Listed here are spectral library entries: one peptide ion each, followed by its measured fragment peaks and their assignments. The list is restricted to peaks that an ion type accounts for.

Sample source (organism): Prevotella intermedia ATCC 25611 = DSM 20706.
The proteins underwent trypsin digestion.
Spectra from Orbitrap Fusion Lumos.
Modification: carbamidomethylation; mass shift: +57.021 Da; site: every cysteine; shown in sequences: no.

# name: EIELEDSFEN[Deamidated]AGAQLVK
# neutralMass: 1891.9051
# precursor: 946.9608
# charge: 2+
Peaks
• 120.081 6 F immonium
• 129.066 7 internal AG
• 129.102 8 y1-H2O
• 130.086 7 y1-NH3
• 147.113 22 y1
• 215.139 100 a2
• 225.124 54 b2-H2O
• 242.150 6 internal QL
• 243.134 74 b2
• 245.077 8 internal ED
• 246.182 15 y2
• 257.125 12 internal GAQ
• 277.119 6 internal FE
• 354.167 57 b3-H2O
• 358.162 9 internal LED
• 359.266 19 y3
• 370.209 14 internal GAQL
• 372.177 65 b3
• 467.252 13 b4-H2O
• 469.315 6 y4-H2O
• 470.299 7 y4-NH3
• 485.262 6 b4
• 487.325 19 y4
• 558.362 9 y5
• 596.297 6 b5-H2O
• 615.384 52 y6
• 686.421 74 y7
• 798.353 5 b7-H2O
• 801.448 73 y8
• 912.481 11 y9-H2O
• 930.491 43 y9
• 1077.559 26 y10
• 1164.591 36 y11
• 1279.618 47 y12
• 1390.648 10 y13-H2O
• 1408.661 31 y13
• 1521.744 13 y14
How sure: 99%

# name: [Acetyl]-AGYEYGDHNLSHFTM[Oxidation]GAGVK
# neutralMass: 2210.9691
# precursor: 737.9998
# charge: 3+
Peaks
• 110.071 29 H immonium
• 129.102 19 y1-H2O
• 130.086 16 y1-NH3
• 136.076 100 Y immonium
• 143.081 21 a2
• 147.113 28 y1
• 153.066 42 b2-H2O
• 171.076 53 b2
• 193.097 15 internal GY-CO
• 221.092 10 internal GY
• 265.118 9 internal YE-CO
• 293.113 15 internal YE
• 303.203 21 y3
• 306.145 20 a3
• 316.129 16 b3-H2O
• 334.140 32 b3
• 424.158 10 internal GDHN
• 431.262 19 y5
• 445.175 12 b4-H2O
• 463.183 23 b4
• 514.298 11 y6-CH4SO
• 615.346 21 y7-CH4SO
• 675.849 22 y13-CH4SO 2+
• 679.344 22 y7
• 707.848 28 y13 2+
• 761.873 29 y15-CH4SO 2+
• 762.414 15 y8-CH4SO
• 793.872 36 y15 2+
• 794.373 40 y15 2+ isotope
• 826.412 31 y8
• 843.404 51 y16-CH4SO 2+
• 866.400 9 y16-H2O 2+
• 866.891 10 y16-NH3 2+
• 875.404 62 y16 2+
• 907.925 21 y17-CH4SO 2+
• 930.919 12 y17-H2O 2+
• 939.925 20 y17 2+
• 963.469 15 y9
• 986.504 23 y10-CH4SO
• 989.459 13 y18-CH4SO 2+
• 1021.455 11 y18 2+
• 1021.958 17 y18 2+ isotope
• 1049.966 10 y19 2+
• 1099.588 10 y11-CH4SO
• 1163.586 10 y11
• 1213.633 12 y12-CH4SO
• 1231.503 9 b11-H2O
How sure: 85%

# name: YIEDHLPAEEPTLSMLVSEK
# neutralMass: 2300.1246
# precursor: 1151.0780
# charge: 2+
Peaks
• 110.071 40 H immonium
• 129.102 9 y1-H2O
• 147.112 18 y1
• 249.159 9 a2
• 251.150 10 internal HL
• 259.092 10 internal EE
• 363.187 27 y3
• 366.177 10 internal DHL
• 382.136 15 internal EDH
• 427.182 13 internal PAEE
• 462.256 11 y4
• 495.219 14 internal IEDH
• 575.339 10 y5
• 630.288 50 a5
• 658.283 70 b5
• 743.372 42 a6
• 771.367 78 b6
• 793.411 15 y7
• 1068.501 9 b9
• 1104.597 24 y10
• 1197.542 20 b10
• 1362.689 8 y12
• 1363.693 9 y12 isotope
• 1512.759 10 y14-H2O
• 1530.772 100 y14
• 1643.860 9 y15
How sure: 90%

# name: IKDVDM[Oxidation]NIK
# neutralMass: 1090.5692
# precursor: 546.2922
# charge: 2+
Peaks
• 84.081 13 K-NH3 immonium
• 86.097 14 L/I immonium
• 101.108 2 K immonium
• 129.103 100 y1-H2O
• 130.087 4 y1-NH3
• 147.114 7 y1
• 225.162 1 b2-NH3
• 242.188 9 b2
• 244.131 1 internal KD
• 260.199 1 y2
• 343.201 1 internal KDV
• 357.216 5 b3
• 374.243 3 y3
• 377.114 1 internal DM[Oxidation]N
• 457.282 4 y4-CH4SO
• 457.755 10 y8-CH4SO 2+
• 477.169 1 internal DVDM[Oxidation]
• 481.241 7 y8-NH3 2+
• 489.754 32 y8 2+
• 490.202 1 internal DM[Oxidation]NI
• 514.297 6 parent-CH4SO 2+
• 521.280 8 y4
• 571.314 2 b5
• 572.310 4 y5-CH4SO
• 636.308 7 y5
• 671.378 5 y6-CH4SO
• 735.377 10 y6
• 786.406 27 y7-CH4SO
• 815.368 1 b7-NH3
• 832.394 5 b7
• 850.405 56 y7
• 914.503 3 y8-CH4SO
• 945.473 1 b8
• 978.500 6 y8
How sure: 99%

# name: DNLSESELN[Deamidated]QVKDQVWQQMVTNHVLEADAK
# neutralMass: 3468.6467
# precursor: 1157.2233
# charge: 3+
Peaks
• 129.102 19 y1-H2O
• 130.086 7 y1-NH3
• 147.113 14 y1
• 159.092 19 W immonium
• 200.139 6 y2-H2O
• 212.066 7 b2-H2O
• 213.051 7 b2-NH3
• 217.082 9 internal SE
• 218.150 38 y2
• 230.077 100 b2
• 244.093 11 internal N[Deamidated]Q
• 315.145 9 internal WQ
• 315.167 12 a3
• 333.177 10 y3
• 343.162 45 b3
• 404.214 19 y4
• 412.183 15 b4-H2O
• 430.194 15 b4
• 452.226 10 internal VTNH
• 471.256 12 internal N[Deamidated]QVK
• 533.257 22 y5
• 541.226 15 b5-H2O
• 559.236 6 b5
• 646.341 39 y6
• 745.409 22 y7
• 757.301 10 b7-H2O
• 775.308 7 b7
• 783.886 7 y14-NH3 2+
• 882.467 23 y8
• 888.394 9 b8
• 996.508 19 y9
• 1097.558 49 y10
• 1120.560 10 y19 2+
• 1196.625 30 y11
• 1225.610 9 y21-NH3 2+
• 1234.122 8 y21 2+
• 1291.634 17 y22 2+
• 1327.664 28 y12
• 1348.168 8 y23 2+
• 1358.645 7 b12
• 1438.696 16 y13-NH3
• 1455.716 20 y13
• 1456.716 28 y13 isotope
• 1566.750 10 y14-NH3
• 1583.778 11 y14
• 1700.793 9 b15
• 1701.796 11 b15 isotope
• 1769.858 13 y15
How sure: 90%